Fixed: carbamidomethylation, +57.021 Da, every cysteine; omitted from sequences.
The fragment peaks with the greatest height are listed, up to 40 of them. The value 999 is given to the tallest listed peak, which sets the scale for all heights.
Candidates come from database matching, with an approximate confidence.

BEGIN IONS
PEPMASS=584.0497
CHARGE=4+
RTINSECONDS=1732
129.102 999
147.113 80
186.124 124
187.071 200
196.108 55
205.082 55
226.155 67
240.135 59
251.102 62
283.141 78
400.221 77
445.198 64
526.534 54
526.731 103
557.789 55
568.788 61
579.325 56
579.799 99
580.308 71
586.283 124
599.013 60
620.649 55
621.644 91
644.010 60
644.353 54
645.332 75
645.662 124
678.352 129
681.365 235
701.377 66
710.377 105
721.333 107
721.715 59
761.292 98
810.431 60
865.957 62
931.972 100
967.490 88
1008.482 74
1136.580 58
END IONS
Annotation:
186.124,internal GK
187.071,y2-H2O
205.082,y2
226.155,internal KP
283.141,b3-H2O
400.221,b4
568.788,y10(2+)
579.799,parent-NH3(4+)
586.283,b6
621.644,y16(3+)
645.332,y17(3+)
645.662,y17(3+) isotope
678.352,y18(3+)
681.365,y12(2+)
710.377,b19(3+)
721.333,y6
931.972,y16(2+)
967.490,y17(2+)
1008.482,y9
1136.580,y10
Putative peptide: DGKVADEEKPKKSSLCRTVEG
Confidence: probable
Modifications: only the fixed ones | Elemental formula: C96H165N29O36S | Monoisotopic mass: 2332.1693 Da | Error: +0.2 ppm | Bond coverage: 9 of 20 | Measured neutral mass: 2332.170 Da | Specificity: one end was not made by the enzyme | Residues whose order the peaks leave open: D1-K3, E7-K9, P10-K11, S13-L15, C16-V19, E20-G21

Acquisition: The peptides result from digestion with Asp-N. Spectra were recorded on Orbitrap Exploris 480 using HCD fragmentation.